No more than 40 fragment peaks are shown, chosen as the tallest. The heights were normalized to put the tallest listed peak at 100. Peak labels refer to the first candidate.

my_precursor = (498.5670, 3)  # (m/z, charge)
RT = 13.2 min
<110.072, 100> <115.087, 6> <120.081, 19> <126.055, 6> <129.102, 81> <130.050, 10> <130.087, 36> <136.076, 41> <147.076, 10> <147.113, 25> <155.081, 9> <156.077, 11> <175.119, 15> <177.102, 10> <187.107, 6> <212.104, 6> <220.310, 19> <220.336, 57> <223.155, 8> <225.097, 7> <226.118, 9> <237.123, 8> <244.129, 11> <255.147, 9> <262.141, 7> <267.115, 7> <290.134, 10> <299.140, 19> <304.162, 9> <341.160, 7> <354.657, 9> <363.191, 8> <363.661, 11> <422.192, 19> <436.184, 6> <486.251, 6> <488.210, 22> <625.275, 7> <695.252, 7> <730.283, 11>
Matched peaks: 110.072 = imm. H, 129.102 = y1-18, 136.076 = imm. Y, 130.087 = y1-17, 147.113 = y1, 488.210 = b4, 244.129 = y2-18, 363.661 = b6^2+, 354.657 = b6-18^2+, 363.191 = y3, 625.275 = b5, 262.141 = y2, 436.184 = b7-18^2+
ID: ERSDHTYIETDK, 99%
Elemental formula: C62H96N18O25 | Calculated mass: 1492.6794 Da | Backbone bonds with an ion: 6 of 11 | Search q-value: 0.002 | Species: Plasmodium falciparum | Neutral mass: 1492.679 Da | Order not fixed by the main ion series: E1-D4, Y7-E9

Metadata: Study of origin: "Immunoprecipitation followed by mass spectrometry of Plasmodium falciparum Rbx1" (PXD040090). Taxon: Plasmodium falciparum 3D7. Recorded for this sample: genotype: episomal PfRbx1-myc expression; treatment: Myc-Trap immunoprecipitation; extract: anti-Myc immunoprecipitate eluate. Protease used: trypsin. MS/MS on Q Exactive HF, fragmentation by HCD.